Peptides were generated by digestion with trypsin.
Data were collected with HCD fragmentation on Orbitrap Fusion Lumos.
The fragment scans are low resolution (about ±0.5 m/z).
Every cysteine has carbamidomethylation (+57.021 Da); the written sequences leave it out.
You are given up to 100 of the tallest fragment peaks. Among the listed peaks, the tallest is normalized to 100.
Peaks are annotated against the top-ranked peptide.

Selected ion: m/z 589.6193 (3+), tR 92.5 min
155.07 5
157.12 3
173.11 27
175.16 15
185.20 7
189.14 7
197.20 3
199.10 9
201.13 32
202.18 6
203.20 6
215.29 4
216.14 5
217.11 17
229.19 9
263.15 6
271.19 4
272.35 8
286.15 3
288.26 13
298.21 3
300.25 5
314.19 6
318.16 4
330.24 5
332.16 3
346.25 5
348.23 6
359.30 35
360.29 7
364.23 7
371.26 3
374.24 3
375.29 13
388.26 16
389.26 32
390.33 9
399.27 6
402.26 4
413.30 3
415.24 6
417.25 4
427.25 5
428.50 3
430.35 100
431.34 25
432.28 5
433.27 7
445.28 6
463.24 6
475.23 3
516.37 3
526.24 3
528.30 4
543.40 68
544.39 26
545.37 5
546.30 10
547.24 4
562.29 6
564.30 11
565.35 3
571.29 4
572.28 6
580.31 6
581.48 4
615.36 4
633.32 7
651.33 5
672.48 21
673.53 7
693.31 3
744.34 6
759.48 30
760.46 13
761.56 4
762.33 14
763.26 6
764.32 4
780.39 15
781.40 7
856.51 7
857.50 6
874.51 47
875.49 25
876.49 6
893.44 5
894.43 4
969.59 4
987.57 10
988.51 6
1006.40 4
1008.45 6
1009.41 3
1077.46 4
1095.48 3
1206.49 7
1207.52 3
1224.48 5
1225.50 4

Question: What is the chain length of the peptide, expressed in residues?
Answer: 16 residues.

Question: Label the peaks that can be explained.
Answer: 175.16 y1 +R, 288.26 y2 +L, 359.30 y3 +A, 430.35 y4 +A, 543.40 y5 +I, 272.35 y5++, 672.48 y6 +E, 759.48 y7 +S, 874.51 y8 +D, 987.57 y9 +I, 201.13 b2 +AE, 348.23 b3 +F, 463.24 b4 +D, 564.30 b5 +T, 651.33 b6 +S, 780.39 b7 +E, 893.44 b8 +I, 1008.45 b9 +D, 1095.48 b10 +S, 1224.48 b11 +E, 157.12 y1-H2O, 271.19 y2-NH3, 413.30 y4-NH3, 330.24 b3-H2O, 546.30 b5-H2O, 633.32 b6-H2O, 762.33 b7-H2O, 1077.46 b10-H2O, 1206.49 b11-H2O, 173.11 a2, 360.29 y3 13C, 431.34 y4 13C, 544.39 y5 13C, 547.24 b5-H2O 13C, 565.35 b5 13C, 673.53 y6 13C, 760.46 y7 13C, 763.26 b7-H2O 13C, 781.40 b7 13C, 875.49 y8 13C, 894.43 b8 13C, 988.51 y9 13C, 1009.41 b9 13C, 1207.52 b11-H2O 13C, 1225.50 b11 13C

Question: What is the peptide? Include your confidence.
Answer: {"AEFDTSEIDSEIAALR": "99%"}

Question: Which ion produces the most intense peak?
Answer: m/z 430.35, ion y4, the last 4 residues (AALR), charge 1+.

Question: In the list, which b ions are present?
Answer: b2, b3, b4, b5, b6, b7, b8, b9, b10 and b11.

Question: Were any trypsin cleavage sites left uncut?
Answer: It has none.